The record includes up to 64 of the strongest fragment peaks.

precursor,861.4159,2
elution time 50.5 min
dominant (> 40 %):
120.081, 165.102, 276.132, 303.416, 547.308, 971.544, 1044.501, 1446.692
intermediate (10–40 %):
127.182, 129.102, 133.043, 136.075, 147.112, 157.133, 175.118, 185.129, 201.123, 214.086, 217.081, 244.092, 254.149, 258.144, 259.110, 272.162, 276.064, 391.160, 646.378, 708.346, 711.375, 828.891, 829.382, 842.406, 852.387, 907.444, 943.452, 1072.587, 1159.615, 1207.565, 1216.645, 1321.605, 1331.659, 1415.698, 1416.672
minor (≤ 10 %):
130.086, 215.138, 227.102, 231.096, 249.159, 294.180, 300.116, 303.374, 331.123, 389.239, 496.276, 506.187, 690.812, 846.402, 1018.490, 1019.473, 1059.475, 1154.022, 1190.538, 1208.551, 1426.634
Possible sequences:
#1 ALSENYTTMSQTTFK (confidence 90%)
Elemental formula: C74H116N18O27S; Calculated monoisotopic mass: 1720.7978 Da; Precursor error: +11.3 ppm; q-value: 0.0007; Precursor neutral mass: 1720.817 Da; Stretches of unproven order: A1-L2, M9-Q11
Peak labels:
- immonium F, 120.081
- y1-H2O, 129.102
- y1-NH3, 130.086
- immonium Y, 136.075
- y1, 147.112
- a2, 157.133
- b2, 185.129
- b3-H2O, 254.149
- b3, 272.162
- y2, 294.180
- int(SEN), 331.123
- y4, 496.276
- y7, 842.406
- y8, 943.452
- y9, 1044.501
- y10-NH3, 1190.538
- y10, 1207.565
- y11, 1321.605

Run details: The digest was prepared with trypsin. Ions fragmented via HCD.